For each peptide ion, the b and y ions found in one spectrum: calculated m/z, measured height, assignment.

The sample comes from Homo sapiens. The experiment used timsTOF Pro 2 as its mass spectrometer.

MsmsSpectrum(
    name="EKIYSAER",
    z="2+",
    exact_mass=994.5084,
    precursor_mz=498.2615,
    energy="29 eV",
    mz=[371.23, 375.20, 462.23, 534.29, 625.29, 738.38, 866.47],
    intensity=[12.3, 4.2, 41.9, 11.0, 100.0, 28.4, 13.2],
    ann=["b3", "y3", "y4", "b4", "y5", "y6", "y7"]
)

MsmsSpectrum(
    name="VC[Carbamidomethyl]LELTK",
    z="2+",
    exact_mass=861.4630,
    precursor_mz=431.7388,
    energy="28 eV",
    mz=[248.16, 260.11, 361.24, 490.29, 763.40],
    intensity=[54.8, 10.8, 28.0, 100.0, 11.8],
    ann=["y2", "b2", "y3", "y4", "y6"]
)

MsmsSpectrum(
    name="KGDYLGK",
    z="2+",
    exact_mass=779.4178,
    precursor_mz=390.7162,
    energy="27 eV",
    mz=[317.22, 464.21, 480.28, 652.33],
    intensity=[60.3, 60.3, 100.0, 31.5],
    ann=["y3", "b4", "y4", "y6"]
)

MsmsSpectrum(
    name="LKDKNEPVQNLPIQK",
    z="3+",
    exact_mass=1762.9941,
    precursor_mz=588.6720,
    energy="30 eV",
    mz=[357.21, 470.28, 485.31, 518.81, 583.81, 598.39, 712.44, 728.39, 761.91, 840.49, 924.51, 1052.57, 1279.70],
    intensity=[78.8, 30.0, 36.3, 56.2, 100.0, 12.5, 36.3, 13.7, 56.2, 47.5, 83.7, 27.5, 55.0],
    ann=["b3", "y8^2", "y4", "y9^2", "b10^2", "y5", "y6", "b6", "y13^2", "y7", "b8", "b9", "y11"]
)

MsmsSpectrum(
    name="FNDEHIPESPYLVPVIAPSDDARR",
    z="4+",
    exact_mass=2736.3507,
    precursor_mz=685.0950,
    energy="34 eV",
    mz=[377.15, 402.26, 408.70, 427.20, 444.22, 491.72, 500.76, 506.19, 517.28, 535.23, 550.30, 583.76, 598.82, 632.31, 643.25, 648.36, 665.29, 756.33, 786.43, 816.40, 834.96, 853.38, 869.43, 887.43, 1069.46, 1099.59, 1116.59, 1196.64, 1329.57, 1442.66],
    intensity=[11.2, 8.3, 19.0, 10.3, 33.1, 22.3, 24.0, 23.6, 29.3, 20.3, 30.6, 29.3, 100.0, 8.7, 14.9, 5.0, 18.6, 33.5, 17.8, 27.7, 21.1, 4.1, 14.1, 20.3, 9.5, 9.5, 4.1, 20.3, 17.8, 4.5],
    ann=["b3", "y3", "y7^2", "b7^2", "y8^2", "b8^2", "y9^2", "b4", "y4", "b9^2", "y10^2", "b10^2", "y11^2", "y5", "b5", "y12^2", "b11^2", "b6", "y14^2", "y7", "y15^2", "b7", "b15^2", "y8", "b9", "y10", "y20^2", "y11", "b11", "b12"]
)

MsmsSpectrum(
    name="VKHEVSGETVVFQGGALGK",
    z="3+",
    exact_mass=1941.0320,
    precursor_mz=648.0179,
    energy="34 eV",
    mz=[317.22, 388.26, 445.28, 502.30, 538.81, 593.34, 630.36, 680.37, 777.43, 866.44, 876.49, 967.48, 975.56, 1066.55, 1165.62],
    intensity=[30.0, 35.0, 12.0, 22.0, 71.0, 66.0, 54.0, 40.0, 12.0, 21.0, 100.0, 49.0, 21.0, 45.0, 16.0],
    ann=["y3", "y4", "y5", "y6", "y11^2", "b5", "y7", "b6", "y8", "b8", "y9", "b9", "y10", "b10", "b11"]
)

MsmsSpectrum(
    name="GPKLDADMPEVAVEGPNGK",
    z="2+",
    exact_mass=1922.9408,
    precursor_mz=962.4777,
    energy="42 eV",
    mz=[204.13, 472.25, 511.29, 582.32, 601.29, 697.35, 1096.56],
    intensity=[100.0, 53.5, 53.5, 31.0, 36.6, 69.0, 57.8],
    ann=["y2", "y5", "b5", "b6", "y6", "b7", "y11"]
)

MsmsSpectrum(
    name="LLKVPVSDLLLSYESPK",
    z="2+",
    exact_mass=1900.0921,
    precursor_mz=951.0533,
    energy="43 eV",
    mz=[331.20, 355.27, 454.34, 460.24, 551.39, 650.46, 710.34, 936.50, 965.60, 1164.61, 1447.77, 1546.84],
    intensity=[10.7, 35.0, 100.0, 59.2, 40.8, 11.7, 31.1, 22.3, 9.7, 10.7, 43.7, 9.7],
    ann=["y3", "b3", "b4", "y4", "b5", "b6", "y6", "y8", "b9", "y10", "y13", "y14"]
)

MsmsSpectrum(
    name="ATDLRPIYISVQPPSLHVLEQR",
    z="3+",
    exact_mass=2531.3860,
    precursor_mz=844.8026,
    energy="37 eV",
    mz=[465.76, 522.30, 539.80, 545.30, 557.30, 565.81, 588.33, 644.37, 652.36, 679.38, 781.43, 894.52, 930.50, 945.02, 981.55, 988.55, 1043.59, 1078.60, 1130.62, 1175.65, 1179.64, 1180.66, 1229.69, 1357.75],
    intensity=[25.1, 14.1, 16.6, 27.6, 14.1, 28.2, 100.0, 23.3, 6.8, 29.4, 21.5, 12.9, 17.2, 36.2, 36.8, 39.9, 7.4, 21.5, 33.7, 36.8, 14.7, 6.1, 17.2, 28.2],
    ann=["b8^2", "b9^2", "y9^2", "y4", "b5", "b10^2", "y10^2", "y5", "y11^2", "b12^2", "y6", "y7", "b8", "b17^2", "y8", "y17^2", "b9", "y9", "b10", "y10", "b21^2", "y20^2", "b11", "b12"]
)

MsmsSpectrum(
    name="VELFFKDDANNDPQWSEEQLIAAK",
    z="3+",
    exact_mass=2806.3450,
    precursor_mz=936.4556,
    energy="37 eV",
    mz=[289.19, 342.20, 402.27, 489.27, 494.77, 515.36, 587.81, 590.29, 636.34, 643.41, 651.84, 700.36, 704.82, 753.35, 772.46, 817.38, 871.92, 879.46, 901.50, 910.42, 953.93, 988.53, 994.49, 1065.53, 1147.01, 1160.05, 1174.61, 1179.57, 1203.55, 1233.58, 1290.12, 1293.61, 1295.61, 1302.67, 1354.65, 1399.72, 1408.64, 1633.75],
    intensity=[72.1, 24.4, 19.8, 7.6, 22.8, 25.4, 33.0, 54.8, 5.1, 26.9, 12.7, 79.7, 47.2, 18.8, 6.6, 13.2, 25.4, 30.5, 28.4, 11.7, 11.2, 100.0, 5.1, 13.2, 40.6, 19.3, 16.2, 5.1, 7.1, 16.2, 25.9, 10.7, 24.9, 36.0, 12.2, 11.7, 32.5, 5.6],
    ann=["y3", "b3", "y4", "b4", "y9^2", "y5", "y10^2", "b10^2", "b5", "y6", "y11^2", "y12^2", "b12^2", "b13^2", "y7", "b14^2", "y15^2", "b7", "y8", "b15^2", "b16^2", "y9", "b8", "b9", "b19^2", "y20^2", "y10", "b10", "b20^2", "y21^2", "y22^2", "b11", "b22^2", "y11", "y23^2", "y12", "b12", "b14"]
)

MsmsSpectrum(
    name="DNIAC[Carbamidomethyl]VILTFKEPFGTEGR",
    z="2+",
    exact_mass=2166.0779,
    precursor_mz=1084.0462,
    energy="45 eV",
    mz=[414.20, 574.23, 673.30, 763.37, 786.38, 892.42, 1000.51, 1020.51, 1167.58, 1268.63, 1381.71, 1494.80, 1593.86],
    intensity=[27.9, 65.8, 60.7, 100.0, 45.6, 12.7, 30.4, 15.2, 54.4, 12.7, 55.7, 73.4, 35.4],
    ann=["b4", "b5", "b6", "y7", "b7", "y8", "b9", "y9", "y10", "y11", "y12", "y13", "y14"]
)

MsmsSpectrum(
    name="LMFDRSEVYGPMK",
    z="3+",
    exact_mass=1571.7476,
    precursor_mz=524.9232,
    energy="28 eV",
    mz=[278.15, 375.21, 432.23, 533.77, 591.28, 595.29, 664.82, 694.36, 730.34, 823.40],
    intensity=[33.3, 33.3, 91.7, 30.6, 80.6, 58.3, 80.6, 45.8, 100.0, 13.9],
    ann=["y2", "y3", "y4", "y9^2", "y10^2", "y5", "y11^2", "y6", "y12^2", "y7"]
)